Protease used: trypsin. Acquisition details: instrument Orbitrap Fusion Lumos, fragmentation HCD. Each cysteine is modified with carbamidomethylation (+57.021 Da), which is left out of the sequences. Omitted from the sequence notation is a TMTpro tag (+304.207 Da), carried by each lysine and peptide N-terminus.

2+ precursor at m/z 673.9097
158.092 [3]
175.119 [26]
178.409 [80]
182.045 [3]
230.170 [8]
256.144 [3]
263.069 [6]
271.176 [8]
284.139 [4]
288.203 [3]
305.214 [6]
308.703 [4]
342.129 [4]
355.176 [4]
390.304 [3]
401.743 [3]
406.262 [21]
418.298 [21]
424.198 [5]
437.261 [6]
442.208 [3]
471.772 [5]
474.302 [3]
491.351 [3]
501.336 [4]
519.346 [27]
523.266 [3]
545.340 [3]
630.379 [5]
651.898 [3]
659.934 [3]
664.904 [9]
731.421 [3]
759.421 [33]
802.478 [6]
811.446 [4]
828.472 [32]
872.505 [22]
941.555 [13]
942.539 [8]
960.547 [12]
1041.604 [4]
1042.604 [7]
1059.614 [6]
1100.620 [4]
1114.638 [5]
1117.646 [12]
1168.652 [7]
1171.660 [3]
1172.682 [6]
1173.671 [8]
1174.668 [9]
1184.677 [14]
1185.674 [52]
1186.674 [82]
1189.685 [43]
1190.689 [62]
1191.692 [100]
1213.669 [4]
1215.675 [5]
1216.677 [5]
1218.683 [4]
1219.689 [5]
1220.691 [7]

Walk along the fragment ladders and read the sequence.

The precursor ion at m/z 673.9097 carries charge 2+, so its neutral mass is 1345.805 Da.

y series | from C-terminus | start H2O + H+ (19.018):
y1 175.119: +156.101 = R
y2 288.203: +113.084 = L/I
y? 474.302: +186.099 = maybe W, or S + V; order not shown
y? 545.340: +71.038 = A
y? 731.421: +186.081 = W
y? 828.472: +97.051 = P
y? 941.555: +113.083 = L/I
From the end of the y ladder to the whole peptide (MH+): 405.26 = T with the terminal +304.21

b series (read from the N-terminus; start 1.007, a proton):
b1 406.262: +405.255 = T with the terminal +304.21
b2 519.346: +113.084 = L/I
b4 802.478: +283.132 = maybe P + W; order not shown
b6 960.547: +158.069 = maybe A + S, or G + T; order not shown
b7 1059.614: +99.067 = V
Gap between the last b ion and the whole peptide (MH+, less water): 269.19 = maybe L/I + R; order not shown

From b 960.547, y 474.302 and the neutral mass: 87.03 = S

The matched sequence, TLPWASVLR, has a theoretical mass of 1345.804 Da. Caveat: nothing in these steps tells L from I.

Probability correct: 99%
Peak labels: 175.119 -> y1, 288.203 -> y2, 474.302 -> y4, 545.340 -> y5, 731.421 -> y6, 828.472 -> y7, 941.555 -> y8, 406.262 -> b1, 519.346 -> b2, 802.478 -> b4, 960.547 -> b6, 1059.614 -> b7, 158.092 -> y1-17, 271.176 -> y2-17, 811.446 -> y7-17, 501.336 -> b2-18, 942.539 -> b6-18, 1041.604 -> b7-18, 491.351 -> a2, 664.904 -> parent-18^2, 355.176 -> int PWA, 442.208 -> int PWAS, 305.214 -> cleaved tag